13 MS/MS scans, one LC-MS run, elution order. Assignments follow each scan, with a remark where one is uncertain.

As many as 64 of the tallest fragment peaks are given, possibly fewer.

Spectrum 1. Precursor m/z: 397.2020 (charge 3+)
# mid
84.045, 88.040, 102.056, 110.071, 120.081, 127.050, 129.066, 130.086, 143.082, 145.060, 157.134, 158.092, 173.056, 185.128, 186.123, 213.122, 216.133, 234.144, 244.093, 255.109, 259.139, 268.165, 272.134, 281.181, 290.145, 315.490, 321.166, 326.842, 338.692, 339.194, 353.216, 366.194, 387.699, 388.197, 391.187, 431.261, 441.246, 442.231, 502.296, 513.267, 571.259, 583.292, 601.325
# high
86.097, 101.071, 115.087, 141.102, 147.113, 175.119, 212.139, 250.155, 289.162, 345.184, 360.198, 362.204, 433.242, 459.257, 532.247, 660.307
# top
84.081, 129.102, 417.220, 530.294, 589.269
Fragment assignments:
- 84.081: imm K-NH3
- 88.040: imm D
- 101.071: int AG-CO
- 115.087: int AA-CO
- 129.066: int AG
- 143.082: int AA
- 145.060: int GD-CO
- 158.092: y1-NH3
- 173.056: int GD
- 175.119: y1
- 186.123: b1
- 244.093: int AGD
- 272.134: y2-NH3
- 289.162: y2
- 321.166: b7-NH3^2
- 360.198: y3
- 417.220: y4
- 431.261: a4
- 441.246: b4-H2O
- 442.231: b4-NH3
- 459.257: b4
- 502.296: a5
- 513.267: b5-NH3
- 530.294: b5
- 532.247: y5
- 571.259: y6-H2O
- 589.269: y6
- 601.325: b6
- 660.307: y7
Hits: {"[Carbamidomethyl]-KSSVAAGDGANR": 0.40, "K[Carbamidomethyl]SSVAAGDGANR": 0.10, "something unlisted": 0.50}
The doubt is over which residue is modified.

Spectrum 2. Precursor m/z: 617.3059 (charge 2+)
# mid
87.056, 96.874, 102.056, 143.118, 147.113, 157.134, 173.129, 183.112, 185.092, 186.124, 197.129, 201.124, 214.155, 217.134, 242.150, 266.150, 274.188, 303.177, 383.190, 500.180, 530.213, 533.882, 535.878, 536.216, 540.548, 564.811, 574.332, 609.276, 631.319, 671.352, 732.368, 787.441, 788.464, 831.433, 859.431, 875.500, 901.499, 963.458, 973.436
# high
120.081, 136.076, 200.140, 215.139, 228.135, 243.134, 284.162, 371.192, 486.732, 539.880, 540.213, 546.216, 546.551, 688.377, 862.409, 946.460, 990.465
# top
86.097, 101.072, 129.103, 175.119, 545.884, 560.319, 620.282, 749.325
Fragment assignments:
- 86.097: imm L/I
- 101.072: imm Q
- 102.056: imm E
- 175.119: y1
- 215.139: a2
- 243.134: b2
- 274.188: y2
- 371.192: b3
- 486.732: y8-H2O^2
- 620.282: y5
- 749.325: y6
- 862.409: y7
- 973.436: y8-NH3
- 990.465: y8
Hits: {"LEQIEGC[Carbamidomethyl]EVR with an M+1 precursor": 0.99}
Mods: carbamidomethylation on C7
Elemental formula: C50H85N15O19S
Theoretical neutral mass: 1231.5867 Da
Share of listed intensity explained: 37%
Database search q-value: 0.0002

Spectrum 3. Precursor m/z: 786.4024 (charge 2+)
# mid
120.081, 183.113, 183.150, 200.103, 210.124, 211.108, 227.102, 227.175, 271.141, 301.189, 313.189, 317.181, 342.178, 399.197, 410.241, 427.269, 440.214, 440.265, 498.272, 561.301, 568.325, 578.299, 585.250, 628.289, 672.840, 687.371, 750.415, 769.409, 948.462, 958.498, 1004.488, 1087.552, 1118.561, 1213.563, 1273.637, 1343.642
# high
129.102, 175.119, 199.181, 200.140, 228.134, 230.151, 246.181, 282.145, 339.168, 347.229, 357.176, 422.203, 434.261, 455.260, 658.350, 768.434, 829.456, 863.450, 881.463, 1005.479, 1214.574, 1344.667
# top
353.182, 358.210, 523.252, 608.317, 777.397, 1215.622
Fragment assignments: -
Hits: no reliable match

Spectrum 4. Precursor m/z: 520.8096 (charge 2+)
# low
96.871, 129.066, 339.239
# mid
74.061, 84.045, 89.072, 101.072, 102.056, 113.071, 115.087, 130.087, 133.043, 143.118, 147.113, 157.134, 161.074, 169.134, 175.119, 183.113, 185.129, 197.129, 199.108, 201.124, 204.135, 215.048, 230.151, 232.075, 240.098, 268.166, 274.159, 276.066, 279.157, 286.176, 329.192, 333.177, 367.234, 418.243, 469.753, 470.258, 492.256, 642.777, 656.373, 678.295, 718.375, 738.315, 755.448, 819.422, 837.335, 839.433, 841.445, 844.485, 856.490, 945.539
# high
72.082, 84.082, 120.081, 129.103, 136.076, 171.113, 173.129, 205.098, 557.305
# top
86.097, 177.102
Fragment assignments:
- 72.082: imm V
- 74.061: imm T
- 84.045: imm E-H2O
- 86.097: imm L/I
- 102.056: imm E
- 157.134: a2
- 175.119: y1
- 185.129: b2
- 268.166: b3-H2O
- 279.157: y5^2
- 286.176: b3
- 367.234: b4-H2O
- 557.305: y5
- 656.373: y6
- 755.448: y7
- 856.490: y8
Hits: {"LATVVPVEGR": 0.99}
Mods: none
Elemental formula: C46H81N13O14
Theoretical neutral mass: 1039.6026 Da
Share of listed intensity explained: 34%
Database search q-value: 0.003

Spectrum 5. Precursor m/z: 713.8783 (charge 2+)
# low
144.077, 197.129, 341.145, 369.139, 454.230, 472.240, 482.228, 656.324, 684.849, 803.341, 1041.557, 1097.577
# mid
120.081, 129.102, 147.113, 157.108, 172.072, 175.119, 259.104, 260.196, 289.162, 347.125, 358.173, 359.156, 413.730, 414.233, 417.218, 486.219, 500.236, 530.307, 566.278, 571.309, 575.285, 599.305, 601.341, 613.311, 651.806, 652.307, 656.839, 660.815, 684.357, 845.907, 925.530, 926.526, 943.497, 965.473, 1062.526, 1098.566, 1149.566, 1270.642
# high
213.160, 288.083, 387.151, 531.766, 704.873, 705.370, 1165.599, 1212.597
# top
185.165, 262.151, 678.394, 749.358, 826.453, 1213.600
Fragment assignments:
- 120.081: imm F
- 157.108: y1-H2O
- 175.119: y1
- 262.151: y2
- 341.145: int DPQ
- 652.307: y5
- 678.394: b6
- 704.873: prec-H2O^2
- 705.370: prec-H2O^2 M+1
- 749.358: y6
- 1165.599: b10
- 1270.642: y11
Hits: {"RPVLPDPQFN[Deamidated]SR": 0.50, "something unlisted": 0.50}

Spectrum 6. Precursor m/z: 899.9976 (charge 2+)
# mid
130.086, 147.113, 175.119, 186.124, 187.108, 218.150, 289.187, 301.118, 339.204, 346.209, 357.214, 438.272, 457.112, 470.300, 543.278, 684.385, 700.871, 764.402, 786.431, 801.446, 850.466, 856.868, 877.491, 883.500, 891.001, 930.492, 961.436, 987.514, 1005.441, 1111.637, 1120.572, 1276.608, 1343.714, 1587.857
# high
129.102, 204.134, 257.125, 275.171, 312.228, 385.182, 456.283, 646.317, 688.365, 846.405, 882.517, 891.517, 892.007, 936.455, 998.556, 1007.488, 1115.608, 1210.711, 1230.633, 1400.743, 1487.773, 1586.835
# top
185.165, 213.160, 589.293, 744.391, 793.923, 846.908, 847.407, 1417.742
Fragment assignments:
- 129.102: y1-H2O
- 130.086: y1-NH3
- 147.113: y1
- 185.165: a2
- 187.108: int VS
- 213.160: b2
- 218.150: y2
- 289.187: y3
- 312.228: b3
- 357.214: int IVSG
- 438.272: b5-H2O
- 456.283: b5
- 543.278: int IDK[Carbamidomethyl]E
- 589.293: y6
- 688.365: y7
- 700.871: y13^2
- 744.391: y14^2
- 793.923: y15^2
- 801.446: y8
- 850.466: y16^2
- 891.001: prec-H2O^2
- 930.492: y9
- 998.556: b9
- 1111.637: b10
- 1115.608: y10
- 1210.711: b11
- 1230.633: y11
- 1343.714: y12
- 1400.743: y13
- 1487.773: y14
- 1586.835: y15
Hits: {"VIVSGIDK[Carbamidomethyl]ELVGNEAAK": 0.60, "VIVSGIDKE[Carbamidomethyl]LVGNEAAK": 0.15, "something unlisted": 0.25}
The doubt is over which residue is modified.

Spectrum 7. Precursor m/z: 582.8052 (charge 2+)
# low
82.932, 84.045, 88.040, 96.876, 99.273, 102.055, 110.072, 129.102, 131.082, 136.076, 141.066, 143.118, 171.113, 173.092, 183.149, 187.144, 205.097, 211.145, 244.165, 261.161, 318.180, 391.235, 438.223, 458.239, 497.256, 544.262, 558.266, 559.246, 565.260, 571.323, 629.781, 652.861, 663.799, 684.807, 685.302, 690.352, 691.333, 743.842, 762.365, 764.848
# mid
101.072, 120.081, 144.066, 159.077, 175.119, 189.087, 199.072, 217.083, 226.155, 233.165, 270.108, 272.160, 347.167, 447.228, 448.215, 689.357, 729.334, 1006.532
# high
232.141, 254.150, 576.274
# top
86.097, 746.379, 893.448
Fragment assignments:
- 84.045: imm Q-NH3
- 86.097: imm L/I
- 101.072: imm Q
- 120.081: imm F
- 131.082: a2
- 141.066: b2-H2O
- 143.118: int GL-CO
- 159.077: b2
- 171.113: int GL
- 175.119: y1
- 189.087: int TN[Deamidated]-CO
- 199.072: int TN[Deamidated]-H2O
- 205.097: int FG
- 217.083: int TN[Deamidated]
- 232.141: y2
- 233.165: int IF-CO
- 244.165: a3
- 254.150: b3-H2O
- 261.161: int IF
- 272.160: b3
- 318.180: int IFG
- 347.167: y3
- 438.223: y8-H2O^2
- 447.228: y8^2
- 448.215: y4
- 458.239: b5-H2O
- 558.266: y5-H2O
- 559.246: y5-NH3
- 571.323: b6-H2O
- 576.274: y5
- 689.357: y6
- 746.379: y7
- 893.448: y8
- 1006.532: y9
Hits: {"GTIFGLQTN[Deamidated]GR": 0.99}
Mods: deamidation on N9
Elemental formula: C50H81N15O17
Theoretical neutral mass: 1163.5935 Da
Share of listed intensity explained: 82%
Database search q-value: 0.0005

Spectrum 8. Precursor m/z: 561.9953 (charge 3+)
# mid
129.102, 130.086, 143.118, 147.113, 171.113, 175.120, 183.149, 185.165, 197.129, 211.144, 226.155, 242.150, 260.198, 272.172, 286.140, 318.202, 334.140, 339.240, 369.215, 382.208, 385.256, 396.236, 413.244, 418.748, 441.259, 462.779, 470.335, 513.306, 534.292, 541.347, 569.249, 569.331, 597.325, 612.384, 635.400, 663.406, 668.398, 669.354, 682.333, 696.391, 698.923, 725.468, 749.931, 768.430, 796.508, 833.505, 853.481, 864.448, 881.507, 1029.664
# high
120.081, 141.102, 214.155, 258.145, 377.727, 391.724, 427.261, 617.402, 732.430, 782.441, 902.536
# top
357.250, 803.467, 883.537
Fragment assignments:
- 120.081: imm F
- 129.102: y1-H2O
- 130.086: y1-NH3
- 143.118: int VA-CO
- 147.113: y1
- 171.113: int VA
- 183.149: int LP-CO
- 211.144: int LP
- 226.155: b2
- 260.198: y2
- 286.140: int VAD
- 334.140: int ADF
- 339.240: y3-H2O
- 357.250: y3
- 391.724: b6^2
- 441.259: b7^2
- 470.335: y4
- 534.292: b9^2
- 617.402: y5
- 669.354: b5
- 732.430: y6
- 782.441: b6
- 803.467: y7
- 881.507: b7
- 902.536: y8
Hits: {"KPK[Carbamidomethyl]EELVADFLPLK": 0.25, "[Carbamidomethyl]-KPKEELVADFLPLK": 0.15, "KPKEE[Carbamidomethyl]LVADFLPLK": 0.15, "K[Carbamidomethyl]PKEELVADFLPLK": 0.10, "something unlisted": 0.35}
The doubt is over which residue is modified.

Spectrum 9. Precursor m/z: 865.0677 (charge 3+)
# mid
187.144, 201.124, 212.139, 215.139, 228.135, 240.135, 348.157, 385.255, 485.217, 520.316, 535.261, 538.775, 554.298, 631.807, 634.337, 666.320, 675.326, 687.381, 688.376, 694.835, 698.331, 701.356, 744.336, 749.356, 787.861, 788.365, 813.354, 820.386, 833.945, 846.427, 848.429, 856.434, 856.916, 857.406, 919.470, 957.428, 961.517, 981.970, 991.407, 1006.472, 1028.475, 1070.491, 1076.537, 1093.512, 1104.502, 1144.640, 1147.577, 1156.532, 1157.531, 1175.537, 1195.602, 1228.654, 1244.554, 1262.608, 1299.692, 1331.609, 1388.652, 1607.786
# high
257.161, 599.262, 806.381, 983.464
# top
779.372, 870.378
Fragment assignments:
- 201.124: int SL
- 240.135: b2-NH3
- 257.161: b2
- 348.157: int AEF
- 485.217: y3
- 535.261: y4-CH4SO
- 538.775: b9^2
- 554.298: b5
- 599.262: y4
- 631.807: b11^2
- 666.320: b12-H2O^2
- 675.326: b12^2
- 698.331: y5
- 701.356: b6
- 749.356: y6-CH4SO
- 806.381: y7-CH4SO
- 813.354: y6
- 848.429: b7
- 870.378: y7
- 919.470: y8-CH4SO
- 961.517: b8
- 983.464: y8
- 1070.491: y9
- 1076.537: b9
- 1147.577: b10
- 1157.531: y10
- 1244.554: y11
- 1262.608: b11
- 1331.609: y12
Hits: {"[Carbamidomethyl]-AKPAEFFLDADSSSSLGDVNYM[Oxidation]R": 0.35, "AK[Carbamidomethyl]PAEFFLDADSSSSLGDVNYM[Oxidation]R": 0.35, "something unlisted": 0.30}
The doubt is over which residue is modified.

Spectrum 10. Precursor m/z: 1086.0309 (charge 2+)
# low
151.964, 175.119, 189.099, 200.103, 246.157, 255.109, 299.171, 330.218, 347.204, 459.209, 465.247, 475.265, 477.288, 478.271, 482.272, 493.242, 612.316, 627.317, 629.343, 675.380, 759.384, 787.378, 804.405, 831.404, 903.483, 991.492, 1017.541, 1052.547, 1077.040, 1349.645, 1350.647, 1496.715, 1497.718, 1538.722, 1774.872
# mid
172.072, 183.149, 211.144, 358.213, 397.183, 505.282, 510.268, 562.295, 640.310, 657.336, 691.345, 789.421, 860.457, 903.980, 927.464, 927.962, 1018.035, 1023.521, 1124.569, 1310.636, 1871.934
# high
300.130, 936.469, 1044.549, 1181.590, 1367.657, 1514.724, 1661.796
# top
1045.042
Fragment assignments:
- 172.072: b2
- 175.119: y1
- 183.149: int PL-CO
- 211.144: int PL
- 246.157: y2
- 299.171: int ANL
- 300.130: b3
- 347.204: y3
- 358.213: int PLF
- 397.183: b4
- 465.247: int LFFG
- 475.265: y4
- 482.272: a5
- 493.242: b5-NH3
- 505.282: int PLFF
- 510.268: b5
- 562.295: y5
- 629.343: a6
- 640.310: b6-NH3
- 657.336: b6
- 675.380: y6
- 691.345: int PLFFGE
- 787.378: b7-NH3
- 789.421: y7
- 804.405: b7
- 831.404: y15^2
- 860.457: y8
- 927.464: y17-H2O^2
- 927.962: y17-NH3^2
- 936.469: y17^2
- 991.492: y18-H2O^2
- 1023.521: y9
- 1124.569: y10
- 1181.590: y11
- 1310.636: y12
- 1349.645: y13-H2O
- 1350.647: y13-H2O M+1
- 1367.657: y13
- 1496.715: y14-H2O
- 1497.718: y14-H2O M+1
- 1514.724: y14
- 1661.796: y15
- 1774.872: y16
- 1871.934: y17
Hits: {"[Carbamidomethyl]-GGQPLFFGEGTYANLSQTAR": 0.55, "something unlisted": 0.45}

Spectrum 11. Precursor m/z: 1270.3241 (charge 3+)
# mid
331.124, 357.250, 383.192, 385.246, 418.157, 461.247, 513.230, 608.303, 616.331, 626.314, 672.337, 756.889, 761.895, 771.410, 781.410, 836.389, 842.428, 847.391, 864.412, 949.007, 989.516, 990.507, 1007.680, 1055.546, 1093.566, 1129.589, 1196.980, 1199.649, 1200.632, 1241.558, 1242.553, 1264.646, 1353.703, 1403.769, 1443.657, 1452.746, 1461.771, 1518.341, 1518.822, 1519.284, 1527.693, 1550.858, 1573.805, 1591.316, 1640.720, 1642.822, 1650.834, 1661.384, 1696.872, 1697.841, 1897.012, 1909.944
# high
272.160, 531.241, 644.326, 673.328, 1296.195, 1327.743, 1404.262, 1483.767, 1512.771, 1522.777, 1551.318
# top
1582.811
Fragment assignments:
- 331.124: int SQD
- 418.157: int SSQD
- 513.230: b5-H2O
- 531.241: b5
- 616.331: a6
- 626.314: b6-H2O
- 644.326: b6
- 761.895: y13^2
- 842.428: b8
- 989.516: y17^2
- 1296.195: y23^2
- 1353.703: y24^2
- 1483.767: y26^2
- 1522.777: y13
- 1573.805: y28-H2O^2
- 1582.811: y28^2
- 1650.834: y14
- 1696.872: y30^2
Hits: {"LSSQDIPTPYN[Deamidated]GSLENLTIIQPHQIVEAAQQM[Oxidation]VR with an M+1 precursor": 0.85, "something unlisted": 0.15}
Mods: deamidation on N11 and oxidation on M32
Elemental formula: C165H267N45O56S
Theoretical neutral mass: 3806.9149 Da
Share of listed intensity explained: 39%

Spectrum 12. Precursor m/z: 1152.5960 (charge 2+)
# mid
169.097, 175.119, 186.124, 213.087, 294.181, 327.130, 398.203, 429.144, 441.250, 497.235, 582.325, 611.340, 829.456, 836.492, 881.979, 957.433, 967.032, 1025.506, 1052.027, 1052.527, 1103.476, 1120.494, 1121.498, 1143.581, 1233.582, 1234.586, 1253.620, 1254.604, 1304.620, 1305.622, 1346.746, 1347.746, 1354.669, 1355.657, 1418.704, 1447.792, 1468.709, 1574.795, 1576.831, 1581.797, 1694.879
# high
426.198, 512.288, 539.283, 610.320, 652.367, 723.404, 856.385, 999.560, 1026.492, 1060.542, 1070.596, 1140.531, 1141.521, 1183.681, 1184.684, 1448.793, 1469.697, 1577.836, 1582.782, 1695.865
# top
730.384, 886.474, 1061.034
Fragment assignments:
- 294.181: y2
- 327.130: int PDGG
- 426.198: int PDGGV
- 441.250: y3
- 512.288: y4
- 539.283: int PDGGVI
- 582.325: a7
- 610.320: b7
- 723.404: b8
- 836.492: b9
- 1025.506: y9
- 1052.027: y20-NH3^2
- 1052.527: y20-NH3^2 M+1
- 1060.542: y20^2
- 1140.531: y10
- 1253.620: y11
- 1354.669: y12
- 1468.709: y13
- 1581.797: y14
- 1694.879: y15
Hits: {"ALPDGGVIINTLN[Deamidated]GDQNVAFFK": 0.70, "ALPDGGVIINTLNGDQN[Deamidated]VAFFK": 0.20}
The doubt is over which residue is modified.

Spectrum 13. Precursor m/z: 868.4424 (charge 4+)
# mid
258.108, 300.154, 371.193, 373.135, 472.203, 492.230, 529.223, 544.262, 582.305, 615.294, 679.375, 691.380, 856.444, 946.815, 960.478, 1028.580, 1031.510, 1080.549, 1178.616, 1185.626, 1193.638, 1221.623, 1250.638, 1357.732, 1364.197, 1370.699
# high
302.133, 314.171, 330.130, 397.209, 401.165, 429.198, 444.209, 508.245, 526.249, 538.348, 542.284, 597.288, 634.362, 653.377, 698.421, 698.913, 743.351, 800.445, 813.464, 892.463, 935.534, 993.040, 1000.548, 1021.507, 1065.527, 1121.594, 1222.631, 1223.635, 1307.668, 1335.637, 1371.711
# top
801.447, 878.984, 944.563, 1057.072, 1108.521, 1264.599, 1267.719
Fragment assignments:
- 258.108: int EQ
- 300.154: int ADI
- 302.133: int TEA
- 314.171: b3
- 373.135: int DEQ
- 397.209: b4-H2O
- 526.249: b5-H2O
- 538.348: y4
- 544.262: b5
- 597.288: b6-H2O
- 615.294: b6
- 634.362: y11^2
- 653.377: y5
- 743.351: b7
- 813.464: y14^2
- 856.444: b8
- 878.984: y15^2
- 935.534: y16^2
- 993.040: y17^2
- 1000.548: y8
- 1057.072: y19^2
- 1121.594: y20^2
- 1185.626: y21^2
- 1267.719: y11
- 1307.668: y23^2
- 1364.197: y24^2
Hits: {"EAITEAQLDEQEGADIMMVKPGLAYLDIIHR with an M+1 precursor": 0.99}
Mods: none
Elemental formula: C151H245N39O50S2
Theoretical neutral mass: 3468.7269 Da
Share of listed intensity explained: 44%
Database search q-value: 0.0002

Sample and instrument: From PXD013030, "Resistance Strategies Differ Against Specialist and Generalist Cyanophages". The digesting enzyme was trypsin. Instrument used: Q Exactive. Fragmentation used: HCD.